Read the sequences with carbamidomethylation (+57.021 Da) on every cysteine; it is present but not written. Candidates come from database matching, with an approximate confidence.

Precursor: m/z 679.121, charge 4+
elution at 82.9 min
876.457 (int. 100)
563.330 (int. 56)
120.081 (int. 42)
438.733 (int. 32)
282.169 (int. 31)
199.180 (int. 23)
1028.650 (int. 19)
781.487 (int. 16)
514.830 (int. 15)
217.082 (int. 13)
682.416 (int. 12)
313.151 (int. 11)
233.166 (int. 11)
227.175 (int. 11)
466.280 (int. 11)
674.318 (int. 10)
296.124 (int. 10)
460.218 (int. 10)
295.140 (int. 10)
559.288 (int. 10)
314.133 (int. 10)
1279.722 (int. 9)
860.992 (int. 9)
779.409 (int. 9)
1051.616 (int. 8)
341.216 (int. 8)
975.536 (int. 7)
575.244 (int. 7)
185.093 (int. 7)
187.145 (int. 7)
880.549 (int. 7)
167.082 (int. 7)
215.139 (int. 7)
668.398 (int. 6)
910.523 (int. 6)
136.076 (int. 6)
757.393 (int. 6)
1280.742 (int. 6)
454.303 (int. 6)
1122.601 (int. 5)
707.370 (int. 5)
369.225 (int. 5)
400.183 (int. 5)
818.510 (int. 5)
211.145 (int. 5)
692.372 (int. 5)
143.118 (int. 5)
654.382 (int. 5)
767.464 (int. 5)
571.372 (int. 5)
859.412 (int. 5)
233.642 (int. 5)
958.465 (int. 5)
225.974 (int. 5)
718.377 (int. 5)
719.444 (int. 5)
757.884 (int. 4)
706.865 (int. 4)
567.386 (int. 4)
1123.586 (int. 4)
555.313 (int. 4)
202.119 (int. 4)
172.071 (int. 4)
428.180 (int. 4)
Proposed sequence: LIGGILDVVGNIDPSQFVPSEPPPPR - 99%
Chemical formula: C124H197N31O37
Matched intensity: 72%
Bonds covered: 17 of 25
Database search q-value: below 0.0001
Residues the ladder does not order: G10-N11, I12-D13, P14-Q16, P24-R26
Fragment ions:
m/z 120.081: Imm-F
m/z 167.082: int(PS-18)
m/z 172.071: int(GN)
m/z 185.093: int(PS)
m/z 199.180: a2
m/z 217.082: int(SE)
m/z 227.175: b2
m/z 233.642: y4^2
m/z 282.169: y5^2
m/z 295.140: int(PSQ-18)
m/z 296.124: int(PSE-18)
m/z 313.151: int(PSQ)
m/z 314.133: int(PSE)
m/z 341.216: b4
m/z 369.225: y3
m/z 400.183: int(GNID)
m/z 428.180: int(DPSQ)
m/z 438.733: y8^2
m/z 454.303: b5
m/z 460.218: int(PSQF)
m/z 466.280: y4
m/z 559.288: int(PSQFV)
m/z 563.330: y5
m/z 567.386: b6
m/z 682.416: b7
m/z 692.372: y6
m/z 779.409: y7
m/z 781.487: b8
m/z 876.457: y8
m/z 880.549: b9
m/z 975.536: y9
m/z 1051.616: b11
m/z 1122.601: y10
m/z 1279.722: b13

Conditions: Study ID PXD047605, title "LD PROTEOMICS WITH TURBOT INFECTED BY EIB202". The sample is from Scophthalmus maximus. The sample: material: liver lipid droplets; time: 48 hours post-injection; treatment: PBS injection (control). The peptides result from digestion with trypsin. MS2 spectra: HCD, acquired on Q Exactive HF.